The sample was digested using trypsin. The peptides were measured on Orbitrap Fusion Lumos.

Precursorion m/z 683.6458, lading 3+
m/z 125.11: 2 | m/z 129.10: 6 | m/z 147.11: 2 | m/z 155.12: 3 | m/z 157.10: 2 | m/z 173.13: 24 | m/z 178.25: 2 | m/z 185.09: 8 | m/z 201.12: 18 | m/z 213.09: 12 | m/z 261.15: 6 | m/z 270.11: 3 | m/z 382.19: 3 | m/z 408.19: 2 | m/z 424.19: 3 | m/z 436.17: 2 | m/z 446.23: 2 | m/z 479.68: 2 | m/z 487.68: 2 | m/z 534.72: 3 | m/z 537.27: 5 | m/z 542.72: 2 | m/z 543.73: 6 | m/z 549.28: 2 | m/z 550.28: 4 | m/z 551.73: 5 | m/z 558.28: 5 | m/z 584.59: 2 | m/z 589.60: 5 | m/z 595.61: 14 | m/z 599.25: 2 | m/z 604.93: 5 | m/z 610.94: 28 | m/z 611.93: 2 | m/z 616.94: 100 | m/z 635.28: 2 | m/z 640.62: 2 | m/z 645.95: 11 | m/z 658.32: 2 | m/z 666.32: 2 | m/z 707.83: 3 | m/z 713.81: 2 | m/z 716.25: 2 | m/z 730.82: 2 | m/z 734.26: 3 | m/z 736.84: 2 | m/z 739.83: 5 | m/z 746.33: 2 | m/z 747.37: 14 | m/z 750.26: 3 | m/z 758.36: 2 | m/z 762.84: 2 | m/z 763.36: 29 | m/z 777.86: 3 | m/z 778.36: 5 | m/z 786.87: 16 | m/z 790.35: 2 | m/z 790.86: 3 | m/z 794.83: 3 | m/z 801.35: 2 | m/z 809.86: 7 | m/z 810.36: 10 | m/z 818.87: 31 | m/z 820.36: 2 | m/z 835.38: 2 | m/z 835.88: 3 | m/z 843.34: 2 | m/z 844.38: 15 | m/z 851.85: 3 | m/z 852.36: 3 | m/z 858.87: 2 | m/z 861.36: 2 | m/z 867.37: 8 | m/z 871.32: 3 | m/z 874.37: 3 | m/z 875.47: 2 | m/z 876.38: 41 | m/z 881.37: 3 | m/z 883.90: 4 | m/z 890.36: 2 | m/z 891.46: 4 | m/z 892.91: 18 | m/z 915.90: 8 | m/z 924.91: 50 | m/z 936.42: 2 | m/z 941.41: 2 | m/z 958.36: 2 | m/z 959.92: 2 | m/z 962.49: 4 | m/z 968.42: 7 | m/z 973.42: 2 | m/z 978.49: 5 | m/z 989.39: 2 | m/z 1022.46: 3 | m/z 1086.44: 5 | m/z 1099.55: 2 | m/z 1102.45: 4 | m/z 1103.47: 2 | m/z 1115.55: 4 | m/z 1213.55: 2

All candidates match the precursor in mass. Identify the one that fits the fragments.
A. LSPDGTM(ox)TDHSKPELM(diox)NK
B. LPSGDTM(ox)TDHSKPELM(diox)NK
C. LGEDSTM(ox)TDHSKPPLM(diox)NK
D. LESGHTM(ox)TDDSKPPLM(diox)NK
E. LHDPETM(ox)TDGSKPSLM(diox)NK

A, which is LSPDGTM(ox)TDHSKPELM(diox)NK.

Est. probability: 0.90
Ion assignments: y1-18 129.10, y1 147.11, internal SP-28 157.10, a2 173.13, internal SP 185.09, b2 201.12, internal PD 213.09, y2 261.15, internal PDG 270.11, y6(2+) 382.19, y3 424.19, y7(2+) 446.23, y4 537.27, y9-18(2+) 549.28, y9(2+) 558.28, y15(3+) 584.59, y16(3+) 616.94, b12-17(2+) 635.28, y17(3+) 645.95, y5 666.32, y12-64(2+) 707.83, y12-18(2+) 730.82, y12(2+) 739.83, y13-64(2+) 758.36, y6 763.36, y14-64(2+) 786.87, y13(2+) 790.35, y14-18(2+) 809.86, y14-18(2+) M+1 810.36, y14(2+) 818.87, y15-64(2+) 844.38, y15-18(2+) 867.37, y15(2+) 876.38, y7 891.46, y16-64(2+) 892.91, y16-18(2+) 915.90, y16(2+) 924.91, y17-64(2+) 936.42, y17(2+) 968.42, y8 978.49, y9 1115.55, y10-17 1213.55